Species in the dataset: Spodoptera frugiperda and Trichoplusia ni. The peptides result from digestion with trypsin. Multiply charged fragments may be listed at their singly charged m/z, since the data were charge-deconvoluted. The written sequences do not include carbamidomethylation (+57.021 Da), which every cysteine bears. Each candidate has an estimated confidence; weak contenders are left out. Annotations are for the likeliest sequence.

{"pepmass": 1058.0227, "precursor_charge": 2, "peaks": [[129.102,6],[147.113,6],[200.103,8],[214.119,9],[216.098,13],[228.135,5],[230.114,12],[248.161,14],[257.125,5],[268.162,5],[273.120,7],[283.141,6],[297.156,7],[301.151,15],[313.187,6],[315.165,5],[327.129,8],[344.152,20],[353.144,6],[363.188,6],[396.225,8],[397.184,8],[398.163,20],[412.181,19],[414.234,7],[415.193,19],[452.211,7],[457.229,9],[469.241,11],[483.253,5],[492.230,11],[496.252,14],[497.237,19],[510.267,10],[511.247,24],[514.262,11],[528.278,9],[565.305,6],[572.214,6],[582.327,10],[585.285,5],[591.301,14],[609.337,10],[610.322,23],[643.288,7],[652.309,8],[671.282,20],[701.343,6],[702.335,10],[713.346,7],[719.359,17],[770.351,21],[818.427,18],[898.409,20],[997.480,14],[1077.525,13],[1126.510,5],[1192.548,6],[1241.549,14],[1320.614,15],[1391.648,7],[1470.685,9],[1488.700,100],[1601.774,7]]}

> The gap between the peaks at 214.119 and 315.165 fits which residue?
The gap comes to 101.046. The residue that fits is threonine (T), residue mass 101.048.

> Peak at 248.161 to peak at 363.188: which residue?
The residue matching the gap of 115.027 is aspartate (D), residue mass 115.027.

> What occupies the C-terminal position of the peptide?
The residue is lysine (K).

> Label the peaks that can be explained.
147.11 y1 +K
248.16 y2 +T
363.19 y3 +D
492.23 y4 +E
591.30 y5 +V
719.36 y6 +Q
818.43 y7 +V
1077.53 y9 +CV
1192.55 y10 +D
1320.61 y12 +GA
1391.65 y13 +A
1488.70 y14 +P
1601.77 y15 +L
214.12 b2 +VN
315.17 b3 +T
514.26 b6 +GAA
129.10 y1-H2O
701.34 y6-H2O
702.34 y6-NH3
1470.69 y14-H2O
297.16 b3-H2O
496.25 b6-H2O
497.24 b6-NH3
609.34 b7-H2O
610.32 b7-NH3
200.10 internal GAA
216.10 internal NT
228.14 internal VQ
230.11 internal TGA
273.12 internal NTG
301.15 internal TGAA
313.19 internal GAAL
344.15 internal NTGA
412.18 internal PAGAD
572.21 internal PAGADC

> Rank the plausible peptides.
VNTGAALPAGADCVVQVEDTK 99%

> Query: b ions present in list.
b2, b3 and b6.